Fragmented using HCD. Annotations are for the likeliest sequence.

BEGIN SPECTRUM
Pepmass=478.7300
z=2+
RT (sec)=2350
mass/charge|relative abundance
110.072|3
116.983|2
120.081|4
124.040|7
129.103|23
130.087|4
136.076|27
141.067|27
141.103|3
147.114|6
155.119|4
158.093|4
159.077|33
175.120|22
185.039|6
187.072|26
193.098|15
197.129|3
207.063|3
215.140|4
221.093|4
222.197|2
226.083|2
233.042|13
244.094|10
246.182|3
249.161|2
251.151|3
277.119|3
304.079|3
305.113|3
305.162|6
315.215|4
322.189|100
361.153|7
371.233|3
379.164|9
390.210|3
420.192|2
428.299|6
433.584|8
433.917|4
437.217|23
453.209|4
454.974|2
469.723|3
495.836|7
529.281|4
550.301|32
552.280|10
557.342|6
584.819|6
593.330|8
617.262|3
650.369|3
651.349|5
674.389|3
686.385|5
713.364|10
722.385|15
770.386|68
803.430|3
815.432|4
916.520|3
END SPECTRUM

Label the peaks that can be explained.
m/z 175.120: y(1) +R
m/z 322.189: y(2) +F
m/z 437.217: y(3) +D
m/z 550.301: y(4) +I
m/z 713.364: y(5) +Y
m/z 770.386: y(6) +G
m/z 187.072: b(2) +GE
m/z 244.094: b(3) +G
m/z 158.093: y(1)-NH3
m/z 305.162: y(2)-NH3
m/z 420.192: y(3)-NH3
m/z 226.083: b(3)-H2O
m/z 617.262: b(6)-H2O
m/z 159.077: a(2)
m/z 469.723: precursor-H2O^2
m/z 193.098: int(GY-CO)
m/z 221.093: int(GY)
m/z 120.081: imm F
m/z 136.076: imm Y

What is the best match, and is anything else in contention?
GEGYIDFR
Posterior probability: 0.99
Alternative assignments: none in contention

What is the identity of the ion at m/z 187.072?
Peak m/z 187.072 -> b(2): the first 2 residues (GE), charge 1+.

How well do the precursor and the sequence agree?
Calculation gives m/z 478.7272, hence an error of +5.7 ppm.

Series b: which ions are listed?
b2 and b3.